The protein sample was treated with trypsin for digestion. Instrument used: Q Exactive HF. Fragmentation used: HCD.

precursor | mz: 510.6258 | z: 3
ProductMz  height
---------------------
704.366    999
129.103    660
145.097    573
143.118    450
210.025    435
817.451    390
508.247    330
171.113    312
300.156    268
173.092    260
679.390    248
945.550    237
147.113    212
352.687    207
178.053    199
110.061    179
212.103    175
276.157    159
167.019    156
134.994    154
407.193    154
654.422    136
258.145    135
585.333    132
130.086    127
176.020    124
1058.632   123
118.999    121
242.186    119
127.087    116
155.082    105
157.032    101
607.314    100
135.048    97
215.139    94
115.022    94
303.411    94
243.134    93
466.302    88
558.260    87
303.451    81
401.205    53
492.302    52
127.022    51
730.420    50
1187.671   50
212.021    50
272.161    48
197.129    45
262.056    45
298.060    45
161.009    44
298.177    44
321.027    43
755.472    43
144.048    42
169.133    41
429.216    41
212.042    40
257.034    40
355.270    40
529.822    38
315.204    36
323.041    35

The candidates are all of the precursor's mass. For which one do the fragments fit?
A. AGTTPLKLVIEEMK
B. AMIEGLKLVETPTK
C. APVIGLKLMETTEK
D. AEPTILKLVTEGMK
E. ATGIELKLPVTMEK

It is E, ATGIELKLPVTMEK.

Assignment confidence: 99%
Ion assignments: 704.366 is y6, 129.103 is y1-H2O, 145.097 is a2, 143.118 is internal GI-CO, 817.451 is y7, 508.247 is y4, 171.113 is internal GI, 300.156 is internal GIE, 173.092 is b2, 679.390 is y12++, 945.550 is y8, 147.113 is y1, 352.687 is y6++, 212.103 is b3-H2O, 276.157 is y2, 407.193 is y3, 258.145 is y2-H2O, 585.333 is b6, 130.086 is y1-NH3, 1058.632 is y9, 242.186 is internal LK, 155.082 is b2-H2O, 607.314 is y5, 215.139 is internal IE-CO, 243.134 is internal IE, 558.260 is internal PVTME, 401.205 is internal TGIE, 1187.671 is y10, 272.161 is internal TGI, 197.129 is internal PV, 298.177 is internal PVT, 169.133 is internal PV-CO, 429.216 is internal PVTM, 355.270 is internal LKL, 529.822 is y9++